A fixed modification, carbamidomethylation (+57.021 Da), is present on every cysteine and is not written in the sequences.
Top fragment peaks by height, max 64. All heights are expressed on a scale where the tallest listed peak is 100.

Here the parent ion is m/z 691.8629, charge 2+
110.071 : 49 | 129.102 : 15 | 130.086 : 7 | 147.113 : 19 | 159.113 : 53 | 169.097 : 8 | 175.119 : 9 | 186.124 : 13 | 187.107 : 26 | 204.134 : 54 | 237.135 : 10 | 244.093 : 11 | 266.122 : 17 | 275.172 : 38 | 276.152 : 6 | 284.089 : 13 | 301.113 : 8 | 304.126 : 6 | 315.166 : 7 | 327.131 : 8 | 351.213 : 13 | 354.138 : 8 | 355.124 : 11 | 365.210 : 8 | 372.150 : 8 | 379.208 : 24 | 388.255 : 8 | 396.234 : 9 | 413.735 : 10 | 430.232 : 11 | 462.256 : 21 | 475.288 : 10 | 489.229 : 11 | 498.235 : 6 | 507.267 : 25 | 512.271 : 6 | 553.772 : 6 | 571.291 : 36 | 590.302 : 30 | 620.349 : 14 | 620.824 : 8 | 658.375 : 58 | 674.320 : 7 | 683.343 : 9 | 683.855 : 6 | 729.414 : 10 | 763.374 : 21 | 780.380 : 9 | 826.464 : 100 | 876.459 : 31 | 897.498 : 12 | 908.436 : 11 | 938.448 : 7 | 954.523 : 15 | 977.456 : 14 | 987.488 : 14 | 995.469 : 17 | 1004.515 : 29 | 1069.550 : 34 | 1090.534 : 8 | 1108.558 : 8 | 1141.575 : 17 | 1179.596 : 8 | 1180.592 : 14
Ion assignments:
m/z 110.071: imm. H
m/z 129.102: y1-H2O
m/z 130.086: y1-NH3
m/z 147.113: y1
m/z 186.124: y2-H2O
m/z 187.107: y2-NH3
m/z 204.134: y2
m/z 237.135: VH internal
m/z 266.122: HQ internal
m/z 275.172: y3
m/z 351.213: a4
m/z 379.208: b4
m/z 388.255: y4
m/z 475.288: y5
m/z 489.229: b9-H2O(2+)
m/z 498.235: b9(2+)
m/z 507.267: b5
m/z 571.291: y10(2+)
m/z 590.302: b11(2+)
m/z 620.349: b6
m/z 620.824: y11(2+)
m/z 683.343: precursor-NH3(2+)
m/z 763.374: y7
m/z 780.380: b7
m/z 876.459: y8
m/z 908.436: b8
m/z 977.456: b9-H2O
m/z 987.488: y9-NH3
m/z 995.469: b9
m/z 1004.515: y9
m/z 1090.534: b10-H2O
m/z 1108.558: b10
m/z 1141.575: y10
m/z 1179.596: b11
Plausible peptides:
* AAVHQLCQSLAGK, probability 99%
PTMs: only the fixed ones
Molecular formula: C58H99N19O18S
Monoisotopic mass: 1381.7136 Da
Precursor error: -1.7 ppm
Intensity explained: 56%
Cleavages seen: 11 of 12
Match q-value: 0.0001
Protein match: Dihydropteridine reductase (QDPR, Q3T0Z7)
Location: 153-165
Protein's organism: Bos taurus
Neutral mass: 1381.711 Da

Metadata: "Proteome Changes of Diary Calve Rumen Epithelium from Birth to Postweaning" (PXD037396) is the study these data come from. Material from Bos taurus was analysed. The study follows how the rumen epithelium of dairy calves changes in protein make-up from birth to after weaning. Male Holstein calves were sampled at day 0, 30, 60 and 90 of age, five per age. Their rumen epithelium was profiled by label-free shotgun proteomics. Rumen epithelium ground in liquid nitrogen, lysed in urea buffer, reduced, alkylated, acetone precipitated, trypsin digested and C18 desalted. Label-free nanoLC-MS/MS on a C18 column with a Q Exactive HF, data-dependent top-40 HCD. Experimental condition: strain: Holstein; material: rumen epithelium. For digestion, trypsin was used. Acquisition: HCD on Q Exactive HF.